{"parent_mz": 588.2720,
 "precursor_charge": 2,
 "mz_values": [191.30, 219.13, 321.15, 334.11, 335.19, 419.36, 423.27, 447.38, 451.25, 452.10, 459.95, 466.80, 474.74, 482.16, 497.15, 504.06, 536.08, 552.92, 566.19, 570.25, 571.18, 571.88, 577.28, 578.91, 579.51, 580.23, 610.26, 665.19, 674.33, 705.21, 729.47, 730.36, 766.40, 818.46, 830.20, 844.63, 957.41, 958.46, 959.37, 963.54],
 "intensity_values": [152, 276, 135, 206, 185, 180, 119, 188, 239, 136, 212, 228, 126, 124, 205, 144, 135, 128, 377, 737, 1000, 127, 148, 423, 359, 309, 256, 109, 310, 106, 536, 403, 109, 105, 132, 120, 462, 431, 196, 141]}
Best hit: AFDLYDEFR
ID confidence: confident, 99%
Mods: none; Elemental formula: C55H74N12O17; Monoisotopic mass: 1174.5295 Da; Matched intensity: 32%; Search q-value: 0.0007; Measured neutral mass: 1174.529 Da
Peak identities: y_3 (451.25); y_4 (566.19); y_5 (729.47); y_7 (957.41); y_8(2+) (552.92); b_2 (219.13); b_3 (334.11); b_5 (610.26); prec-18(2+) (578.91); prec-17(2+) (580.23)

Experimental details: Species: Ceratopteris richardii. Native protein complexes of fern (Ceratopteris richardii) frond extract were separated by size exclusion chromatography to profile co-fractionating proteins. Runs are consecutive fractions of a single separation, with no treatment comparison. Sample conditions: run type: fraction series; material: frond extract; extract: native extract, size exclusion chromatography. The digest was prepared with trypsin. The data come from Orbitrap Fusion. The fragment scans are low resolution (about ±0.5 m/z).